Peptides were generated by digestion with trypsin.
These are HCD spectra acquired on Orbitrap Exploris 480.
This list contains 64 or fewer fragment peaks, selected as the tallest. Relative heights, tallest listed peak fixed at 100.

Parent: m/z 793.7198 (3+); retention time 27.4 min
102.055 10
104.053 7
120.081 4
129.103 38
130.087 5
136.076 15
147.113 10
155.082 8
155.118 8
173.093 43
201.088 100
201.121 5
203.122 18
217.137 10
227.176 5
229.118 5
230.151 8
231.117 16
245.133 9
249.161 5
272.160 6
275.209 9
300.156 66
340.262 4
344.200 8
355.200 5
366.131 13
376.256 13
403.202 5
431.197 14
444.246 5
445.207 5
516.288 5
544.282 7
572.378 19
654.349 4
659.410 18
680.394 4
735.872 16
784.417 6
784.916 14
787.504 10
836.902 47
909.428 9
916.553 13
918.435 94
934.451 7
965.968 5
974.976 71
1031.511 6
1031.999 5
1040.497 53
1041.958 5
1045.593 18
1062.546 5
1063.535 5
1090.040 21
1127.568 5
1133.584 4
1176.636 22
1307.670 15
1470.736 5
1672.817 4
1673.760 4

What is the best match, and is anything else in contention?
AEVMLYSDYMMEEKSPVTKK (99%)

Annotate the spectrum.
m/z 201.09: b2
m/z 918.44: y15²⁺
m/z 974.98: y16²⁺
m/z 300.16: b3
m/z 1040.50: y17²⁺
m/z 836.90: y14²⁺
m/z 173.09: a2
m/z 129.10: y1-H2O
m/z 1176.64: y10
m/z 1090.04: y18²⁺
m/z 572.38: y5
m/z 203.12: internal VM-CO
m/z 1045.59: y9
m/z 659.41: y6
m/z 231.12: internal VM
m/z 735.87: y12²⁺
m/z 136.08: immonium Y
m/z 1307.67: y11
m/z 431.20: b4
m/z 366.13: internal YSD
m/z 916.55: y8
m/z 376.26: y3
m/z 102.06: immonium E
m/z 147.11: y1
m/z 217.14: internal ML-CO
m/z 787.50: y7
m/z 909.43: y15-H2O²⁺
m/z 275.21: y2
m/z 245.13: internal ML
m/z 344.20: internal VML
m/z 230.15: internal TK
m/z 544.28: b5
m/z 104.05: immonium M
m/z 272.16: a3
m/z 516.29: a5
m/z 1470.74: y12
m/z 130.09: y1-NH3
m/z 965.97: y16-H2O²⁺
m/z 229.12: internal EV
m/z 403.20: a4

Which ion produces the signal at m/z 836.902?
At m/z 836.902 the ion is y14²⁺, which denotes the last 14 residues (SDYMMEEKSPVTKK), charge 2+.

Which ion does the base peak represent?
The signal at m/z 201.088 is annotated b2: the first 2 residues (AE), charge 1+.